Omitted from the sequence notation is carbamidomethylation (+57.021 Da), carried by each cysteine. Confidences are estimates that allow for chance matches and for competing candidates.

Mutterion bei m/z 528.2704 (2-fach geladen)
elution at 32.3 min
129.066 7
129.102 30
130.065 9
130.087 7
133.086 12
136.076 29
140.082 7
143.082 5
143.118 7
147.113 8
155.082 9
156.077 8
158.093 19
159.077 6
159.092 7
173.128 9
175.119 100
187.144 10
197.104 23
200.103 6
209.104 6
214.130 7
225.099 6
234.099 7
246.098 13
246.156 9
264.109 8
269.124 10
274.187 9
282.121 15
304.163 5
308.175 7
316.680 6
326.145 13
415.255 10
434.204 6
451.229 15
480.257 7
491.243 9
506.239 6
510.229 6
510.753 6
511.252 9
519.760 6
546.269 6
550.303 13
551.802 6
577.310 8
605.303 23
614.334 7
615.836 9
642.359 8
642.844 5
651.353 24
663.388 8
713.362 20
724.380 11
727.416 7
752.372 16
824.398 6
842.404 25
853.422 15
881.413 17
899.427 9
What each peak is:
* 175.119 = y1
* 304.163 = y2
* 451.229 = y3
* 550.303 = y4
* 713.362 = y5
* 842.404 = y6
* 214.130 = b2
* 506.239 = b4
* 605.303 = b5
* 752.372 = b6
* 881.413 = b7
* 158.093 = y1-NH3
* 434.204 = y3-NH3
* 824.398 = y6-H2O
* 491.243 = y7-NH3 2+
* 197.104 = b2-NH3
* 326.145 = b3-NH3
* 577.310 = a5
* 724.380 = a6
* 853.422 = a7
* 519.760 = precursor-NH3 2+
* 136.076 = imm. Y
Ranking: {"GRQ(deam)YVFER": 0.99}
Chemical formula: C47H70N14O14; Calculated monoisotopic mass: 1054.5196 Da; Precursor error: +6.3 ppm; Share of listed intensity explained: 52%; Cleavages seen: 6 of 7; Protein: Beta-crystallin B3 (CRYBB3, P26998); Location: 168-175; Precursor neutral mass: 1054.526 Da; Residues the ladder does not order: G1-R2

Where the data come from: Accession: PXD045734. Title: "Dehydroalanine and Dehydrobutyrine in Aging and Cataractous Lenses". Sample from Homo sapiens. Recorded for this sample: material: lens fiber cells; extract: urea-insoluble fraction; lens region: inner nucleus. Enzymatic digestion was performed using trypsin. Fragment spectra were generated by HCD and measured on Q Exactive.